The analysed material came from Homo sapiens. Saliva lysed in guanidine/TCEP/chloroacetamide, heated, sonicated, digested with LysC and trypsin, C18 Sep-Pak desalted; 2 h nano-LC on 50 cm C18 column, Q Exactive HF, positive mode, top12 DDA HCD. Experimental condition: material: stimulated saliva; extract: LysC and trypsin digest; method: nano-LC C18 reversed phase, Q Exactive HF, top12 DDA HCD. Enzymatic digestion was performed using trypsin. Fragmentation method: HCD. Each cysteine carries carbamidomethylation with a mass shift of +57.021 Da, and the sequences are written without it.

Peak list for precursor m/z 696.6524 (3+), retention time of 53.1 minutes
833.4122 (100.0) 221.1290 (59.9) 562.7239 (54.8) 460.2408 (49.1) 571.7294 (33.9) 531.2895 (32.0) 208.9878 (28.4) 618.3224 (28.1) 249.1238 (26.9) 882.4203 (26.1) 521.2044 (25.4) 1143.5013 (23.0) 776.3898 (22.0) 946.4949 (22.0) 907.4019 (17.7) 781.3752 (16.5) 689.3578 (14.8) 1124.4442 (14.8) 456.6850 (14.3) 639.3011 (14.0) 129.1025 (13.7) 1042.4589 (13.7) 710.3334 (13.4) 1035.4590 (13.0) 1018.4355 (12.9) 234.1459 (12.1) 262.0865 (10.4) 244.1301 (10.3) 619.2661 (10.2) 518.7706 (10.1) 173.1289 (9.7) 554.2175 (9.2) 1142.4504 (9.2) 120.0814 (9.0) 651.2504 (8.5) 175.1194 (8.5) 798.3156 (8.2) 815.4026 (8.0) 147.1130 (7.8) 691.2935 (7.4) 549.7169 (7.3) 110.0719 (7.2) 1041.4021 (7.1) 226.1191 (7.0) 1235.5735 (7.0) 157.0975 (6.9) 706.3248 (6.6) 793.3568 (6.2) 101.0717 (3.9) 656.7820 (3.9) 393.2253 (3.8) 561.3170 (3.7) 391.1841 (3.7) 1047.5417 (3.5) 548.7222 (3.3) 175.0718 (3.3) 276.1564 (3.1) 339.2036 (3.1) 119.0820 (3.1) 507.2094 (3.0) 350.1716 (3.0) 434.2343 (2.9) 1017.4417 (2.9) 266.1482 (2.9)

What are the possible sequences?
1. SSSDHHFNQ[Deamidated]TIGSASPSTAR - 85%
2. SSSDHHFN[Deamidated]QTIGSASPSTAR - 10%

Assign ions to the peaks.
175.1194 [y1], 434.2343 [y4], 531.2895 [y5], 266.1482 [y5^2], 618.3224 [y6], 689.3578 [y7], 776.3898 [y8], 833.4122 [y9], 946.4949 [y10], 1047.5417 [y11], 175.0718 [b2], 651.2504 [b6], 798.3156 [b7], 456.6850 [b8^2], 1041.4021 [b9], 521.2044 [b9^2], 1142.4504 [b10], 571.7294 [b10^2], 656.7820 [b12^2], 815.4026 [y9-H2O], 1124.4442 [b10-H2O], 562.7239 [b10-H2O^2], 619.2661 [b11-H2O^2], 691.2935 [b13-H2O^2], 110.0719 [imm H], 120.0814 [imm F]

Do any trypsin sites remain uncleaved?
No missed sites.

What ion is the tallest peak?
m/z 833.4122, ion y9, the last 9 residues (GSASPSTAR), charge 1+.